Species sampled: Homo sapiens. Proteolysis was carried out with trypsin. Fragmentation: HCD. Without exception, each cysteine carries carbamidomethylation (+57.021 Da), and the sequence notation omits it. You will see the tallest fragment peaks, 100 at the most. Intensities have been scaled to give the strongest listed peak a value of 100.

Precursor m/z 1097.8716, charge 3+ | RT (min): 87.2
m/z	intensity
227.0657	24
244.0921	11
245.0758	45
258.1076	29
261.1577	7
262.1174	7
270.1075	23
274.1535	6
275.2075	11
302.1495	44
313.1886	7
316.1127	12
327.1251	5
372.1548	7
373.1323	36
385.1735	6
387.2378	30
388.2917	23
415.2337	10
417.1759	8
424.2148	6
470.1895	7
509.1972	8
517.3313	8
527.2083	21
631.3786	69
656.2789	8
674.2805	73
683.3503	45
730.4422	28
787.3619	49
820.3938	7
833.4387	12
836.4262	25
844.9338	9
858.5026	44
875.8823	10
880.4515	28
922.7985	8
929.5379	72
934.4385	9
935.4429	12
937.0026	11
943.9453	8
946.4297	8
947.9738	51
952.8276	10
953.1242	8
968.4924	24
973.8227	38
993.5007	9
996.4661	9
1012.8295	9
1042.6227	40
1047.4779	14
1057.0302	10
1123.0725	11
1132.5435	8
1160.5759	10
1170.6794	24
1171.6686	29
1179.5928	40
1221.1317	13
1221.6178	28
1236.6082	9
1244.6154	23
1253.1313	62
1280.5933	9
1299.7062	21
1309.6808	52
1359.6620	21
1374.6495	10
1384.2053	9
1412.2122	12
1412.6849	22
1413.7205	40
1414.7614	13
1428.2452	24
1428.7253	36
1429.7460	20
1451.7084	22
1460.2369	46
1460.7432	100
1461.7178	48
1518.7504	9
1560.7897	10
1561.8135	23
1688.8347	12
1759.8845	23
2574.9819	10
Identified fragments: 275.21 y2+, 388.29 y3+, 517.33 y4+, 631.38 y5+, 730.44 y6+, 858.50 y7+, 929.54 y8+, 1042.62 y9+, 1170.68 y10+, 1299.71 y11+, 1560.79 y13+, 1688.83 y14+, 844.93 y14++, 1759.88 y15+, 880.45 y15++, 937.00 y16++, 1179.59 y20++, 1253.13 y21++, 1309.68 y22++, 1460.24 y25++, 258.11 b3+, 373.13 b4+, 470.19 b5+, 527.21 b6+, 674.28 b7+, 787.36 b8+, 934.44 b9+, 836.43 y14-NH3++, 1057.03 y18-NH3++, 1244.62 y21-NH3++, 1451.71 y25-NH3++, 509.20 b6-H2O+, 656.28 b7-H2O+, 227.07 ED-H2O internal, 244.09 NE internal, 245.08 ED internal, 261.16 FI internal, 262.12 FN internal, 270.11 DPG internal, 302.15 PGF internal, 313.19 QLA internal, 316.11 AED internal, 415.23 PGFI internal, 417.18 DPGF internal, 1460.74 y25++ isotope
Shortlist:
* GAEDPGFIFNNEQLAQM[+15.9949]NEQLAQVNELKK	0.99
PTMs: oxidation on M17
Chemical formula: C142H223N39O49S
Theoretical neutral mass: 3290.5878 Da
Error: +1.6 ppm
Explained intensity: 62%
Observed mass: 3290.593 Da